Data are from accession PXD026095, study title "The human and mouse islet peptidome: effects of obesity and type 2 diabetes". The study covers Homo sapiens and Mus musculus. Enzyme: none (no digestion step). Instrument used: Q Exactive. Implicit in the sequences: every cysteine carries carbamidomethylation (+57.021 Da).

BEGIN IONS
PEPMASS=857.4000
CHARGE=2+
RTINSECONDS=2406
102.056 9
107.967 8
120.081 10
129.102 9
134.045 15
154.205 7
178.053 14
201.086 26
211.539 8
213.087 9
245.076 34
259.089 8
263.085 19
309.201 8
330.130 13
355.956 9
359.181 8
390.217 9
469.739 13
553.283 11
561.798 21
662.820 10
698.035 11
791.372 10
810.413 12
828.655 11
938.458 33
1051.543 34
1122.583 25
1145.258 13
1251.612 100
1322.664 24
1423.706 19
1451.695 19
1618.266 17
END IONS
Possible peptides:
#1 AERPLNEQIAEAEED, 0.99
Modifications: none
Molecular formula: C70H112N20O30
Monoisotopic mass: 1712.7853 Da
Error: +0.1 ppm
Share of listed intensity explained: 72%
Bonds covered: 9 of 14
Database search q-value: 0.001
Precursor neutral mass: 1712.785 Da
Order not fixed by the main ion series: A1-E2, R3-E7
Ion assignments: 1251.612 -> b11, 1051.543 -> b9, 245.076 -> y2-H2O, 938.458 -> b8, 201.086 -> b2, 1122.583 -> b10, 1322.664 -> b12, 561.798 -> b10++, 1451.695 -> b13, 1423.706 -> a13, 263.085 -> y2, 134.045 -> y1, 330.130 -> int EAE, 469.739 -> b8++, 810.413 -> b7, 553.283 -> b10-NH3++, 102.056 -> immonium E, 259.089 -> int EE